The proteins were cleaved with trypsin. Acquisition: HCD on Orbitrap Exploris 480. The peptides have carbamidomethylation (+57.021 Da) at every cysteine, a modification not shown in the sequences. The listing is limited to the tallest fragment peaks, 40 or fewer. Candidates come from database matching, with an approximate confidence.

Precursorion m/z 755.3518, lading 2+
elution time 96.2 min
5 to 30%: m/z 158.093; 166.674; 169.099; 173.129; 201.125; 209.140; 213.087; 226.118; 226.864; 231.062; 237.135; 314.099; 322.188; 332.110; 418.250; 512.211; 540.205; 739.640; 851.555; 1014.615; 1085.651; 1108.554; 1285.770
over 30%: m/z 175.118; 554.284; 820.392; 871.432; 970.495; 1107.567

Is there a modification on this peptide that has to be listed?
Negative.

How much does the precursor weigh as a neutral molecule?
M = (m/z − 1.00728) × 2 = 1508.689 Da.

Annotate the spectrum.
y1 = 175.118; y7 = 871.432; y8 = 970.495; y9 = 1107.567; y9²⁺ = 554.284; b2 = 231.062; b3 = 332.110; b5 = 540.205; y1-NH3 = 158.093; y3-NH3 = 418.250; b3-H2O = 314.099; a5 = 512.211; int(HV-CO) = 209.140; int(HV) = 237.135

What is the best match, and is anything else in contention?
DDTAHVDFSSFLR - confident, 99%

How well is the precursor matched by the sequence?
The deviation from the calculated m/z of 755.3521 is -0.3 ppm.

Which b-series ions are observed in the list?
b2, b3 and b5.

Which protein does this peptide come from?
adenosylhomocysteine nucleosidase (mtnN, Q1LIF6), residues 253 to 265.

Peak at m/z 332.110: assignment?
That's b3 at m/z 332.110, in other words the first 3 residues (DDT), charge 1+.